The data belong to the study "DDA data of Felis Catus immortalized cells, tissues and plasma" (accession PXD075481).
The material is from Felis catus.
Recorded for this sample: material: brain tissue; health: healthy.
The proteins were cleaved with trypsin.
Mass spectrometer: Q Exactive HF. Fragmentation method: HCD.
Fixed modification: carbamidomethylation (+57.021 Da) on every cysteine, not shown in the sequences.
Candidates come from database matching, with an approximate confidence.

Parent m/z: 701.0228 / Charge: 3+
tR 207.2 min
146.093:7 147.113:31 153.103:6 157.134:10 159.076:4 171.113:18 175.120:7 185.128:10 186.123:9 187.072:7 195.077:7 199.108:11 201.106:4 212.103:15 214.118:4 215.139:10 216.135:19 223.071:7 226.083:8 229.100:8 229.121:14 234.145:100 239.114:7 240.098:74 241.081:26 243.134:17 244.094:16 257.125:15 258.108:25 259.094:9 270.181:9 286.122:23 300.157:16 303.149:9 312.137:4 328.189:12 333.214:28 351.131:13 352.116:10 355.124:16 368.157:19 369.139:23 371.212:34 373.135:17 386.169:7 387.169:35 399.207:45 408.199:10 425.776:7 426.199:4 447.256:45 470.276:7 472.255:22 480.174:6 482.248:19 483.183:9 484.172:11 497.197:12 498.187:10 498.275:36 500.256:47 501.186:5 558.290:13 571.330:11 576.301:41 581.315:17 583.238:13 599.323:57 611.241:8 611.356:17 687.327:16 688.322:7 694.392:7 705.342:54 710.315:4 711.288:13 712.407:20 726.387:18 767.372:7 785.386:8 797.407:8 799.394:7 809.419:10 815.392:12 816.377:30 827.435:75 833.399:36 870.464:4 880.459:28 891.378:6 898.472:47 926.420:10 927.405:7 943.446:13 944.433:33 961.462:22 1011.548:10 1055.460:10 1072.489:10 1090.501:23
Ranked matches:
1. TPMGIVLDALEQQEENVSK - near certain
Modifications: none
Calculated monoisotopic mass: 2100.0409 Da
Intensity explained: 79%
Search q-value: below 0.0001
Source protein: PRA1 family protein (ARL6IP5, A0ABI7W5B2)
Protein's organism: Felis catus
Measured neutral mass: 2100.047 Da
Order not shown by the fragments: T1-P2, M3-G4
Peak identities: 234.145 (y2), 827.435 (b8), 240.098 (int EQ-H2O), 599.323 (b6), 705.342 (y6), 898.472 (b9), 500.256 (b5), 447.256 (y4), 399.207 (int PMGI), 576.301 (y5), 833.399 (y7), 498.275 (int PMGIV), 387.169 (b4), 944.433 (y8-NH3), 147.113 (y1), 816.377 (y7-NH3), 333.214 (y3), 880.459 (b9-H2O), 241.081 (int EE-H2O), 258.108 (int EQ), 286.122 (int PMG), 1090.501 (y9), 961.462 (y8), 712.407 (b7), 482.248 (b5-H2O), 216.135 (y2-H2O), 368.157 (int EQQ-H2O), 171.113 (a2), 373.135 (int EEN), 243.134 (int LE), 611.356 (int PMGIVL), 581.315 (b6-H2O), 355.124 (int EEN-H2O), 687.327 (y6-H2O), 300.157 (int LDA), 244.094 (int EN), 257.125 (int QQ), 558.290 (y5-H2O), 943.446 (y8-H2O), 815.392 (y7-H2O), 328.189 (int VLD), 571.330 (a6), 199.108 (b2), 157.134 (int AL-CO), 1011.548 (b10), 215.139 (int LE-CO), 809.419 (b8-H2O), 408.199 (y7-H2O++), 185.128 (int AL), 1072.489 (y9-H2O), 270.181 (int GIV), 259.094 (int EE), 186.123 (int NV-CO), 229.100 (int PM), 226.083 (int EN-H2O), 386.169 (int EQQ), 187.072 (int DA), 694.392 (b7-H2O), 688.322 (y6-NH3), 312.137 (b3-H2O), 159.076 (int DA-CO), 214.118 (int NV), 201.106 (int PM-CO)